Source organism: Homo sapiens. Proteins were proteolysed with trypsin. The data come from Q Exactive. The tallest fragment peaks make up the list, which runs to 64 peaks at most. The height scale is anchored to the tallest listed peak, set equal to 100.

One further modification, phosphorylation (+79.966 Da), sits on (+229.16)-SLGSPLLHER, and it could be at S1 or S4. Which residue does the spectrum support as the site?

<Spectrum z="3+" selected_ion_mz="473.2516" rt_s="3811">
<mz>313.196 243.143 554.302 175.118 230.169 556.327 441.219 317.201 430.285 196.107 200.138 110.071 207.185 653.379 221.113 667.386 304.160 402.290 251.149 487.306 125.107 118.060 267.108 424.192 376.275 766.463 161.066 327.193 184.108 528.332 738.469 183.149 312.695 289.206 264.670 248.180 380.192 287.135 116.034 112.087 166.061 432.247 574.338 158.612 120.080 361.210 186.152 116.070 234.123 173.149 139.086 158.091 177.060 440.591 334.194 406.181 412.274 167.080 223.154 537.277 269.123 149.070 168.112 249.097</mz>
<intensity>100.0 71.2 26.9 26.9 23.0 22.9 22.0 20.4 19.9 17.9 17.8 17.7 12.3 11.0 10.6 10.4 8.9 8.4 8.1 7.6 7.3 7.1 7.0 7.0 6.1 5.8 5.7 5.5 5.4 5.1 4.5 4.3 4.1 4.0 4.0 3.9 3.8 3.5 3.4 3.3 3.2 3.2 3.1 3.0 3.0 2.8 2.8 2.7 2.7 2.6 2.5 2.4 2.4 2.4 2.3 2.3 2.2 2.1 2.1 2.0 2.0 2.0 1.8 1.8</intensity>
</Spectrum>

Modified at S4: (+229.16)-SLGS(+79.97)PLLHER. b1+ at 317.201, b2+ at 430.285 and b3+ at 487.306: consistent with S4, not with S1.

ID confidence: very high
Peaks accounted for:
imm H 110.071
imm R-NH3 112.087
y1-NH3+ 158.091
y1+ 175.118
y3++ 221.113
intact tag 230.169
y2-NH3+ 287.135
a1+ 289.206
y2+ 304.160
b1+ 317.201
y5++ 334.194
int(LHE) 380.192
a2+ 402.290
b2-H2O+ 412.274
y3-NH3+ 424.192
b2+ 430.285
precursor-H3PO4+++ 440.591
y3+ 441.219
b3+ 487.306
y4-NH3+ 537.277
y4+ 554.302
b4-H3PO4+ 556.327
b5-H3PO4+ 653.379
y5+ 667.386
b6-H3PO4+ 766.463